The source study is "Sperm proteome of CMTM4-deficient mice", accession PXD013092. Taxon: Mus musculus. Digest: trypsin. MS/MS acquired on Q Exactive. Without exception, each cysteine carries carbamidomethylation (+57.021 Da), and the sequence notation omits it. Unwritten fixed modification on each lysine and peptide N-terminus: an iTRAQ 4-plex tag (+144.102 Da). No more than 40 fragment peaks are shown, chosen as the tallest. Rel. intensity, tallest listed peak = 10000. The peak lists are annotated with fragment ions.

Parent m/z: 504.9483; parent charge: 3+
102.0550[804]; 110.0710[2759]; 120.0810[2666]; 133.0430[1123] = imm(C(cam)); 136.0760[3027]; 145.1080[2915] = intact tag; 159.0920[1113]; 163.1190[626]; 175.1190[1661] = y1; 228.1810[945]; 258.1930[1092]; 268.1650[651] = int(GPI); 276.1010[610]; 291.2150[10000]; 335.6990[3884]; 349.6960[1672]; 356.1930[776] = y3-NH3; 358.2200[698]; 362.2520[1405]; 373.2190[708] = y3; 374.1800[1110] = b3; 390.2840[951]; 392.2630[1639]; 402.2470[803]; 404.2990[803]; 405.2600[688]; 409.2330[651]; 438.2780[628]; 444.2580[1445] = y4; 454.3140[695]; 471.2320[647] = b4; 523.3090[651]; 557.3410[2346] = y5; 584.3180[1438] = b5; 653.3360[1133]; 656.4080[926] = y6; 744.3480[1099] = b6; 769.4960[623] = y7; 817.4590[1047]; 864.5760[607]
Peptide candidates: {"GDGPICLVLAPTR": 0.99}
Elemental formula: C63[13C]3H113N18[15N]O19S
Error: -1.4 ppm
Explained intensity: 30%
Cleavages seen: 9 of 12
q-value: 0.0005
Order taken from the database: G1-G3, P11-T12